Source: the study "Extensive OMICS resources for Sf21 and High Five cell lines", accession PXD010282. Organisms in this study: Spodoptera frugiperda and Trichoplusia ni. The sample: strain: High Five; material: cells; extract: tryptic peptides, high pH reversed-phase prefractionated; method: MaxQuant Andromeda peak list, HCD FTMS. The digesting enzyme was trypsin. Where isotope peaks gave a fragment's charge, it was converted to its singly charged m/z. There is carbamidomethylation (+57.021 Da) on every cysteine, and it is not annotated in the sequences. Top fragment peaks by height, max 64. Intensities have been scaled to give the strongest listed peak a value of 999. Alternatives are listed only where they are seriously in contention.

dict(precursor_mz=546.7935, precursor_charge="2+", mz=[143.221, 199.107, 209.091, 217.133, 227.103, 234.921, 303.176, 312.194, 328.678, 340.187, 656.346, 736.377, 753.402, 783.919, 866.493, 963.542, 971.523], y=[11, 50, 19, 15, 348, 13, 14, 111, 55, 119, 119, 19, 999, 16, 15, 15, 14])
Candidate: EPLLRDN(-17.03)PR (0.35); else another sequence or form (0.65)
Observed mass: 1091.572 Da
Peaks accounted for:
| m/z | ion |
|---|---|
| 199.107 | a2 |
| 209.091 | b2-H2O |
| 227.103 | b2 |
| 312.194 | a3 |
| 340.187 | b3 |
| 736.377 | y6-NH3 |
| 753.402 | y6 |
| 866.493 | y7 |
| 963.542 | y8 |